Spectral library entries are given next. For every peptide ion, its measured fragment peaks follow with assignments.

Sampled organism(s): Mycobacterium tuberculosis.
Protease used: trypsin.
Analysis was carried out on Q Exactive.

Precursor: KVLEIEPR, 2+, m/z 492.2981
-----
  272.173|100 (y2)
  756.420|70 (y6)
  215.061|63
  175.118|54 (y1)
  145.098|36
  178.053|36
  215.037|28
  159.091|24
  855.497|23 (y7)
  849.431|20
  811.396|20
  359.517|19
  889.863|18
  158.092|18 (y1-NH3)
  350.703|17
  550.214|17
  234.727|17
  142.123|15
-----
P(correct): 0.98

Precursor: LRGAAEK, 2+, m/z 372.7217
-----
  570.342|100
  598.327|93 (b6)
  469.285|83 (b5)
  147.113|72 (y1)
  441.299|56
  253.167|35 (b2-NH3)
  571.337|32
  286.013|30
  214.936|28
  398.250|26 (b4)
  285.008|24
  287.007|23
  356.073|21
  370.253|20 (a4)
  258.147|20 (y2-H2O)
  616.334|20
  270.193|16 (b2)
  442.294|15
  615.350|15
  240.135|13
  381.222|10 (b4-NH3)
  276.154|10 (y2)
  475.256|8 (y5)
  195.112|8
  452.266|7 (b5-NH3)
  580.311|6 (b6-H2O)
  554.338|6
  378.638|6
  374.504|6
  201.089|6
  297.150|6
  241.322|6
  231.230|5
  452.793|5
  179.609|5
-----
P(correct): 0.98

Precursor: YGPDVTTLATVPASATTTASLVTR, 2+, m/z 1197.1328
-----
  1275.689|100 (y13)
  1276.717|59
  1546.860|25 (y16)
  1475.790|25 (y15)
  1547.839|23
  1277.692|17
  1476.829|17
  1374.782|16 (y14)
  1659.957|10 (y17)
  1863.019|9
  1660.914|9
  1375.764|8
  1762.002|8
  1001.482|8 (b10-H2O)
  1861.984|8
  504.248|8 (a5)
  433.171|7 (b4)
  213.087|7 (int. PD)
  1760.970|7 (y18)
  532.239|7 (b5)
  1100.549|7 (b11-H2O)
  1548.814|7
  270.107|6 (int. GPD)
  341.185|6
  829.407|5 (b8-H2O)
  1477.802|5
  633.284|5 (b6)
  615.268|4 (b6-H2O)
  369.177|4 (int. GPDV)
  734.336|4 (b7)
  395.187|4
  175.121|4 (y1)
  900.443|4 (b9-H2O)
  1002.504|4
  1276.368|4
  415.160|3 (b4-H2O)
  312.158|3
  487.223|3
  1863.969|3
  1231.659|3
  716.323|3 (b7-H2O)
  1020.566|3 (y10)
  1478.778|3
  1101.568|3
  230.113|3 (int. ASA)
  1108.588|3
  1330.720|3
  1107.598|3 (y11)
  388.155|3
  1648.746|3
  1083.541|3
  901.460|3
  276.169|3 (y2)
  949.498|3
  1549.796|3
  387.172|2
  880.448|2
  298.175|2 (int. TVP)
  847.415|2 (b8)
  838.404|2
  588.257|2
  848.449|2
  496.236|2
  698.310|2
-----
P(correct): 0.99